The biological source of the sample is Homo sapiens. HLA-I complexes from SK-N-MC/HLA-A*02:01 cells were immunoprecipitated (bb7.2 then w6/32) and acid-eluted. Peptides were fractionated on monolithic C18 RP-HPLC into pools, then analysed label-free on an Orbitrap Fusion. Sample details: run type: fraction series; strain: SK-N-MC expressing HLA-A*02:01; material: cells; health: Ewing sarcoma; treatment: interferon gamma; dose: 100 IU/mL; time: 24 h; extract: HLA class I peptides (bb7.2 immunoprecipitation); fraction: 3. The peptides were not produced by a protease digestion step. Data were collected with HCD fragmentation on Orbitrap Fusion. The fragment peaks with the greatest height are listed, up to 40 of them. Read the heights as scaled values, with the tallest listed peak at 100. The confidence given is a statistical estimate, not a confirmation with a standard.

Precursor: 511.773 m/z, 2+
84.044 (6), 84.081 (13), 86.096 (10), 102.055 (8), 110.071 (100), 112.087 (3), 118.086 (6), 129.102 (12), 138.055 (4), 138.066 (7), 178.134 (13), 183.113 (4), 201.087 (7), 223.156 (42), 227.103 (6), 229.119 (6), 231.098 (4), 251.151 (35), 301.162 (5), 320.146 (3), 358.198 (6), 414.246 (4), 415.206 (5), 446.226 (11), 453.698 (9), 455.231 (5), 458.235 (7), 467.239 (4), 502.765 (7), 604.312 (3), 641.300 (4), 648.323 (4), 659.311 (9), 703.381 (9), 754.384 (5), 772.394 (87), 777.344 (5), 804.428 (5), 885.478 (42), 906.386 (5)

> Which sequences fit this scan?
HLGSRNPEL, probability 0.99

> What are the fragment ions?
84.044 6 imm(E-H2O)
84.081 13 ?
86.096 10 imm(L/I)
102.055 8 imm(E)
110.071 100 imm(H)
112.087 3 imm(R-NH3)
118.086 6 ?
129.102 12 ?
138.055 4 ?
138.066 7 ?
178.134 13 ?
183.113 4 ?
201.087 7 ?
223.156 42 a2
227.103 6 internal PE
229.119 6 ?
231.098 4 ?
251.151 35 b2
301.162 5 internal GSR
320.146 3 ?
358.198 6 y3
414.246 4 internal LGSR
415.206 5 internal GSRN
446.226 11 b8^2+
453.698 9 ?
455.231 5 ?
458.235 7 ?
467.239 4 ?
502.765 7 precursor-H2O^2+
604.312 3 ?
641.300 4 ?
648.323 4 b6-NH3
659.311 9 ?
703.381 9 ?
754.384 5 y7-H2O
772.394 87 y7
777.344 5 ?
804.428 5 ?
885.478 42 y8
906.386 5 ?
Looks chimeric with: KM[+15.9949]LSAGVTEA (2+), giving 320.15 y3 | 604.31 b6 | 703.38 b7 | 804.43 b8